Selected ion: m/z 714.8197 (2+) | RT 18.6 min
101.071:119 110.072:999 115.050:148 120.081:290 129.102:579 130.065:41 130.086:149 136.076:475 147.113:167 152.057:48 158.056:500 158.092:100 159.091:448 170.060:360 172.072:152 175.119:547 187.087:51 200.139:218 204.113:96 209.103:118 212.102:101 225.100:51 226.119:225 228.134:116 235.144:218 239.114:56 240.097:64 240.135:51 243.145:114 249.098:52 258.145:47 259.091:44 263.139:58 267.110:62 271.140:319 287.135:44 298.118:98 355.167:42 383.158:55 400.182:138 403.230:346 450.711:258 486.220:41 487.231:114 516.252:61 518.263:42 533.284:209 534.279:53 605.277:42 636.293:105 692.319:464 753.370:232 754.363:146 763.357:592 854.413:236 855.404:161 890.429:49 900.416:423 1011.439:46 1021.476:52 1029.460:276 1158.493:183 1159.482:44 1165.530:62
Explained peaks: 175.119 is y(1) | 403.230 is y(3) | 692.319 is y(6) | 763.357 is y(7) | 900.416 is y(8) | 450.711 is y(8)++ | 1029.460 is y(9) | 1158.493 is y(10) | 636.293 is y(11)++ | 158.056 is b(1) | 271.140 is b(2) | 400.182 is b(3) | 158.092 is y(1)-NH3 | 287.135 is y(2)-NH3 | 1011.439 is y(9)-H2O | 383.158 is b(3)-NH3 | 243.145 is a(2) | 209.103 is internal HA | 239.114 is internal EH-CO | 249.098 is internal EH-H2O | 259.091 is internal EE | 267.110 is internal EH | 110.072 is immonium H
Rank 1: [Carbamyl]-NIEEHASSDVER [near certain]
Chemical formula: C56H89N19O25
Intensity explained: 50%
Backbone bonds with an ion: 8 of 11
Organism: Homo sapiens
Neutral mass: 1427.625 Da

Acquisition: Sampled organism(s): Homo sapiens. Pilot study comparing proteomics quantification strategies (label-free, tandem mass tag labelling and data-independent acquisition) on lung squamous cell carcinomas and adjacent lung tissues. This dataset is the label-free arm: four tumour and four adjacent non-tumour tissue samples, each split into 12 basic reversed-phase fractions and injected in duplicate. Sample details: material: lung tissue; clinical group: lung squamous cell carcinoma tumor; method: label-free LC-MS/MS, Q Exactive, basic reversed-phase fractionation; fraction: bRPLC fraction 06. The protease here was trypsin. Fragmentation method: HCD.